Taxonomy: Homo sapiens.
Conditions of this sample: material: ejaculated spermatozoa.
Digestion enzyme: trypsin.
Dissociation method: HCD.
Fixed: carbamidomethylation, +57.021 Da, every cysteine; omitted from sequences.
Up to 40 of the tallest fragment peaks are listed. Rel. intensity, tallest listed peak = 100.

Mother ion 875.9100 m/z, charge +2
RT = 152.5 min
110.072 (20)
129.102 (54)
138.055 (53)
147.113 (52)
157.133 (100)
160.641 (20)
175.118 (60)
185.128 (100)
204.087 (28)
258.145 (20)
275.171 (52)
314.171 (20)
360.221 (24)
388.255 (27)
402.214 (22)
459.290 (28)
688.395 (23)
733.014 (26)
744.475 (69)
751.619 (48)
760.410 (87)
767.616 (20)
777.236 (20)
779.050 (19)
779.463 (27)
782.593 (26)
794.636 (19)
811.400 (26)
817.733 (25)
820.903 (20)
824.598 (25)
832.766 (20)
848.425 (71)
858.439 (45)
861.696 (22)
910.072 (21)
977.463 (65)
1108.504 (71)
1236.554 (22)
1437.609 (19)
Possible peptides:
* ALESNQMECQTALQK (0.99)
Formula: C70H119N21O27S2
Monoisotopic mass: 1749.8026 Da
Matched intensity: 47%
Bond coverage: 11 of 14
Protein match: Coiled-coil domain-containing protein 62 (CCDC62, Q6P9F0)
Position in protein: 95-109
Organism: Homo sapiens
Residues whose order the peaks leave open: A1-L2, S4-N5, Q10-T11
Marked peaks: y1 = 147.11, y2 = 275.17, y3 = 388.26, y4 = 459.29, y6 = 688.40, y7 = 848.43, y8 = 977.46, y9 = 1108.50, y10 = 1236.55, b2 = 185.13, b3 = 314.17, y1-H2O = 129.10, y2-NH3 = 258.15, a2 = 157.13